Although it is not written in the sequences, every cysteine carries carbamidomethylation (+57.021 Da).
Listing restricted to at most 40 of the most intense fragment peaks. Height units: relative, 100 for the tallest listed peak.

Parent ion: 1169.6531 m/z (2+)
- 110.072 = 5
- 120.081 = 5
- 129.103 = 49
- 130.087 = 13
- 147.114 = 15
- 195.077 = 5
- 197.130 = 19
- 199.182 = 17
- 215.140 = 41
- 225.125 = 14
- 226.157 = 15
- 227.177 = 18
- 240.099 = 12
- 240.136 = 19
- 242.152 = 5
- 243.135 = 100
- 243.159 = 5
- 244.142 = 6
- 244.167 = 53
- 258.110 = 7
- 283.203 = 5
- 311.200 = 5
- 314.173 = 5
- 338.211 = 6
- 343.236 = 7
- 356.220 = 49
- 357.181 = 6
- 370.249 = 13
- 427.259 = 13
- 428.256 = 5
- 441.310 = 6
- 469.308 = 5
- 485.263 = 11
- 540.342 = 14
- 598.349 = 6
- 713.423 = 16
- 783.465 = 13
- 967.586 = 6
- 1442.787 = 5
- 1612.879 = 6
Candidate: LEILEKGLATSLQNDLQEVPK - 99%
Backbone bonds with an ion: 10 of 20 | Protein: Spartin (SPART, Q8N0X7) | Neutral mass: 2337.292 Da | Stretches of unproven order: L1-E2, K6-G7, L8-A9, T10-D15, L16-E18
Peak annotations: [(147.114, "y1"), (244.167, "y2"), (343.236, "y3"), (713.423, "y6"), (243.135, "b2"), (356.220, "b3"), (469.308, "b4"), (598.349, "b5"), (783.465, "b7"), (967.586, "b9"), (129.103, "y1-H2O"), (130.087, "y1-NH3"), (226.157, "y2-H2O"), (225.125, "b2-H2O"), (338.211, "b3-H2O"), (215.140, "a2"), (441.310, "a4"), (197.130, "int(VP)"), (199.182, "int(IL-CO)"), (227.177, "int(IL)"), (240.099, "int(QE-H2O)"), (242.152, "int(LQ)"), (258.110, "int(QE)"), (357.181, "int(DLQ)"), (370.249, "int(KGLA)"), (485.263, "int(EILE)")]

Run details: In terms of species, the sample is from Homo sapiens. Digest: trypsin. The technique used to fragment the peptides was HCD.